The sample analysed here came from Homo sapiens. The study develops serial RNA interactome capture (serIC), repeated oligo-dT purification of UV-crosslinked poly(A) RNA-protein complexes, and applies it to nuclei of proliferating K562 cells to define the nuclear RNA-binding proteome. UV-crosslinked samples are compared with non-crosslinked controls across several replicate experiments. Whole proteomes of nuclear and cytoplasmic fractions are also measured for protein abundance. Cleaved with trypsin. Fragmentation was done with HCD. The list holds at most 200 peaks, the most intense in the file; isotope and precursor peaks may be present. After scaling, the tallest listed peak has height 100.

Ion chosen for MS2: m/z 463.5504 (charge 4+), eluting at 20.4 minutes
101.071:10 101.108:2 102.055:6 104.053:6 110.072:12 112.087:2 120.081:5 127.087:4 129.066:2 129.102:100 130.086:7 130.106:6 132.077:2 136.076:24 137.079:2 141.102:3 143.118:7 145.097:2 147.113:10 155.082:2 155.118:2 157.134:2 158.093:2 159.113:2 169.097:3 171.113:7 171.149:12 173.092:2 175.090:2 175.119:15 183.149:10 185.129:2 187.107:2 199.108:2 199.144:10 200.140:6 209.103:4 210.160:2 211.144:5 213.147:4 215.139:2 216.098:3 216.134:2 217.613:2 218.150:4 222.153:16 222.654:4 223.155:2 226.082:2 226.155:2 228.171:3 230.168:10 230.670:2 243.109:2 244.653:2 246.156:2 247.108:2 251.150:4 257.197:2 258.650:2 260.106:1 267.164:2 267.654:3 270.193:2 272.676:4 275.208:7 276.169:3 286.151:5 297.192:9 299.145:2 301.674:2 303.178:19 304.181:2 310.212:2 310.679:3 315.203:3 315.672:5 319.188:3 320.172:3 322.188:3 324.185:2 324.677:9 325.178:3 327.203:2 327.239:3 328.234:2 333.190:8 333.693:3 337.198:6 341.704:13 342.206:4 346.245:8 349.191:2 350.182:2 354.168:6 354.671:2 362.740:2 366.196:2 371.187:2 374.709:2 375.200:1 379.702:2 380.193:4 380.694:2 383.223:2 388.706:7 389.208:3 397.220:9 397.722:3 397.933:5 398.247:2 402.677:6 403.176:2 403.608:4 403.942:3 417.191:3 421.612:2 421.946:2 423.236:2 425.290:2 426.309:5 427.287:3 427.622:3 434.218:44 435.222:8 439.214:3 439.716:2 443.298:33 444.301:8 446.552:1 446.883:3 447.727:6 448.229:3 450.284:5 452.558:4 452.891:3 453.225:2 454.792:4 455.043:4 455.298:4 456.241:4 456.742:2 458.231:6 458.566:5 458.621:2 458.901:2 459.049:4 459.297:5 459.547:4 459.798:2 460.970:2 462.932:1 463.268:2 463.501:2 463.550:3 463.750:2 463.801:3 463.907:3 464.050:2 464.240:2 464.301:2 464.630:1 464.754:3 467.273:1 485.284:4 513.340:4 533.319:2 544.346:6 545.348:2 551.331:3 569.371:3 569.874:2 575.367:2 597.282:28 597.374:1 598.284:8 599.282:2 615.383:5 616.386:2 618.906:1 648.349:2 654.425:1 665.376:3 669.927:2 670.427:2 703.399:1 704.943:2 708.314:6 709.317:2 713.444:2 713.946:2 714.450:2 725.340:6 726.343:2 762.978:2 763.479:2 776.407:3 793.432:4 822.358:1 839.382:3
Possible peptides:
* KVVVSPTKKVAVATPAKK | 0.99
Mods: none
Molecular formula: C85H155N23O22
Monoisotopic mass: 1850.1717 Da
Matched intensity: 34%
Backbone bonds with an ion: 11 of 17
Organism: Homo sapiens
Neutral mass: 1850.172 Da
Residues whose order the peaks leave open: K1-V2, P6-A11
Peak annotations: 147.11 y1, 275.21 y2, 346.25 y3, 443.30 y4, 222.15 y4 2+, 544.35 y5, 272.68 y5 2+, 615.38 y6, 669.93 y13 2+, 713.44 y14 2+, 762.98 y15 2+, 228.17 b2, 327.24 b3, 426.31 b4, 513.34 b5, 569.37 b11 2+, 618.91 b12 2+, 654.43 b13 2+, 704.94 b14 2+, 129.10 y1-H2O, 130.09 y1-NH3, 257.20 y2-H2O, 328.23 y3-H2O, 425.29 y4-H2O, 597.37 y6-H2O, 210.16 b2-H2O, 211.14 b2-NH3, 310.21 b3-NH3, 155.12 b3-H2O 2+, 101.11 a1, 459.05 precursor-H2O 4+, 459.30 precursor-NH3 4+, 463.55 precursor 4+, 297.19 int(PAK), 327.20 int(PTK), 455.30 int(PTKK), 130.11 y1-H2O 13C, 222.65 y4 2+ 13C, 223.16 y4 2+ 13C2, 444.30 y4 13C, 459.55 precursor-NH3 4+ 13C, 459.80 precursor-NH3 4+ 13C2, 463.80 precursor 4+ 13C, 464.05 precursor 4+ 13C2, 464.30 precursor 4+ 13C3, 545.35 y5 13C, 569.87 b11 2+ 13C, 616.39 y6 13C, 670.43 y13 2+ 13C, 713.95 y14 2+ 13C, 714.45 y14 2+ 13C2, 763.48 y15 2+ 13C